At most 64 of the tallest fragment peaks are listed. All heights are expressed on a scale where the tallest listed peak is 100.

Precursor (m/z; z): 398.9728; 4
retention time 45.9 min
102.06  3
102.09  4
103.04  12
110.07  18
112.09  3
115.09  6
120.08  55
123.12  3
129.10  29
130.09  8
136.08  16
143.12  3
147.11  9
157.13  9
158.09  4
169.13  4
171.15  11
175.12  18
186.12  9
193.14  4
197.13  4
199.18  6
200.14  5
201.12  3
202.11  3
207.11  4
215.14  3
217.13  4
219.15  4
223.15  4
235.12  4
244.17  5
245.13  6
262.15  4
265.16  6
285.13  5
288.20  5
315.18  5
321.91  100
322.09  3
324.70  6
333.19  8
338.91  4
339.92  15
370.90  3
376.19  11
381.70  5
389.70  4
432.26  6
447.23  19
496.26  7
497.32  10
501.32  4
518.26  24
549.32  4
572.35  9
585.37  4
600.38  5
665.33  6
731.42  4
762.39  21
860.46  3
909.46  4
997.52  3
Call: VVFHLHESFPRPK, probability 0.99
Modifications: none
Monoisotopic mass: 1591.8623 Da
Precursor mass error: -0.1 ppm
Share of listed intensity explained: 27%
Backbone bonds with an ion: 6 of 12
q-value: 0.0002
Source protein: Protein AF-9 (MLLT3, P42568)
Taxon: Homo sapiens
Order not fixed by the main ion series: V1-L5, S8-F9, P10-R11
What each peak is:
- 120.08: imm. F
- 129.10: y(1)-H2O
- 110.07: imm. H
- 171.15: a(2)
- 497.32: y(4)
- 147.11: y(1)
- 130.09: y(1)-NH3
- 244.17: y(2)
- 731.42: y(6)
- 860.46: y(7)
- 997.52: y(8)
- 112.09: imm. R-NH3
- 102.06: imm. E
Another precursor seems to contribute: VGKFPFAANSR (3+, m/z 398.55): y(1) 175.12, y(2) 262.15, y(3) 376.19, b(4) 432.26, y(4) 447.23, y(5) 518.26, y(6) 665.33, y(7) 762.39, y(8) 909.46

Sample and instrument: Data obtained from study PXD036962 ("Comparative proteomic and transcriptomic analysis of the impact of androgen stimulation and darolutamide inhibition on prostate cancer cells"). Sample organism: Homo sapiens. Sample conditions: strain: VCaP; material: prostate cancer cell line. Digestion enzyme: trypsin. How were the spectra acquired? On Q Exactive Plus, using HCD.